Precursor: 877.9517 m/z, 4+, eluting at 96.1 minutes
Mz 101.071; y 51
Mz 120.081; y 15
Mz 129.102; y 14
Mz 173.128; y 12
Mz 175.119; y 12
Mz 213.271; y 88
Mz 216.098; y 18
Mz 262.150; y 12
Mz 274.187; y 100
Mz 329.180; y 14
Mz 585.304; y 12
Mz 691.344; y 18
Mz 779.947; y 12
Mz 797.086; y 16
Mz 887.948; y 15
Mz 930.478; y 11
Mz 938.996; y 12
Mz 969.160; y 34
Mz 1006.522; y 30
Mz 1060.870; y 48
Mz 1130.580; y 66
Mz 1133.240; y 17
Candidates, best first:
  LSQYLDSSQVKPLFQFFVPDALNDRNPDVR (90%)
Formula: C159H242N42O48 | Error: -0.3 ppm | Intensity explained: 67% | Cleavages seen: 9 of 29 | Taxon: Mus musculus
Matched peaks: [(175.119, "y1 +R"), (274.187, "y2 +V"), (585.304, "y10^2"), (691.344, "y12^2 +PD"), (887.948, "y15^2 +FFV"), (1130.580, "y19^2"), (930.478, "y24^3"), (1006.522, "y26^3 +LD"), (1060.870, "y27^3 +Y"), (329.180, "b3 +LSQ"), (173.128, "a2"), (216.098, "internal SQ"), (101.071, "immonium Q"), (120.081, "immonium F")]

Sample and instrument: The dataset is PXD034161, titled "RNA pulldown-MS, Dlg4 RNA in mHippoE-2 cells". Sample: Mus musculus. The sample: strain: mHippoE-2; material: hippocampal cell line lysate; extract: RNA pulldown, streptavidin-agarose, biotin elution. Protein cleavage by trypsin. MS instrument: Q Exactive HF.